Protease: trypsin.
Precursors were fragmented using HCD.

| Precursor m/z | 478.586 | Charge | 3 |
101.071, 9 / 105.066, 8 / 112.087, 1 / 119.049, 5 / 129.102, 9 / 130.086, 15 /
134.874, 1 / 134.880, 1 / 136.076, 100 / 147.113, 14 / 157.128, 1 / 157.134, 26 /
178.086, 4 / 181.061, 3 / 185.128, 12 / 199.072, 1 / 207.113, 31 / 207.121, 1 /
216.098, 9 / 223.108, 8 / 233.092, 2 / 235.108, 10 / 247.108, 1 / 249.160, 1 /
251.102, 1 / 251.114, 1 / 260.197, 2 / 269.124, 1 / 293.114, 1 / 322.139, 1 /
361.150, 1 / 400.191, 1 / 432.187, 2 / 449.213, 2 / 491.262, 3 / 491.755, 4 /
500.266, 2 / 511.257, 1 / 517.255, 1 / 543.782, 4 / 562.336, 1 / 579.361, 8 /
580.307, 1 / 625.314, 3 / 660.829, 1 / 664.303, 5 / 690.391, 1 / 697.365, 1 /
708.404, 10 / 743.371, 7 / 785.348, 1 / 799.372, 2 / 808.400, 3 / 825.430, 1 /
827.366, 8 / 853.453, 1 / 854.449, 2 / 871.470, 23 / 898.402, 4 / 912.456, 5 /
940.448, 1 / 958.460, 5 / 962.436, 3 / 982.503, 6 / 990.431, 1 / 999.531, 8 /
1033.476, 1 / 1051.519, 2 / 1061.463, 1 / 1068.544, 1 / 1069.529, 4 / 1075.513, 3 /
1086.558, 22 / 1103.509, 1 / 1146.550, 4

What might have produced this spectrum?
IAYSQYERYLK (secure, 99%)

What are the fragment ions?
m/z 147.11: y1 +K
m/z 260.20: y2 +L
m/z 579.36: y4 +RY
m/z 708.40: y5 +E
m/z 871.47: y6 +Y
m/z 999.53: y7 +Q
m/z 500.27: y7^2+
m/z 1086.56: y8 +S
m/z 543.78: y8^2+
m/z 625.31: y9^2+ +Y
m/z 660.83: y10^2+ +A
m/z 185.13: b2 +IA
m/z 129.10: y1-18
m/z 130.09: y1-17
m/z 562.34: y4-17
m/z 690.39: y5-18
m/z 853.45: y6-18
m/z 854.45: y6-17
m/z 982.50: y7-17
m/z 491.26: y7-18^2+
m/z 491.76: y7-17^2+
m/z 1068.54: y8-18
m/z 1069.53: y8-17
m/z 157.13: a2
m/z 207.11: int. AY-28
m/z 216.10: int. SQ
m/z 223.11: int. YS-28
m/z 233.09: int. YS-18
m/z 235.11: int. AY
m/z 251.10: int. YS
m/z 293.11: int. YE
m/z 322.14: int. AYS
m/z 449.21: int. YER
m/z 101.07: imm Q
m/z 112.09: imm R-17
m/z 136.08: imm Y

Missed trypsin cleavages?
Total missed: 1 (after R8).

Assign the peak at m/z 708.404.
m/z 708.404 is due to y5, that is, the last 5 residues (ERYLK), charge 1+.

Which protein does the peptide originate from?
Protein-glutamine gamma-glutamyltransferase E (Tgm3, Q08189), residues 555 to 565.

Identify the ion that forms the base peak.
The ion at m/z 136.076 is imm Y, corresponding to the immonium ion of tyrosine.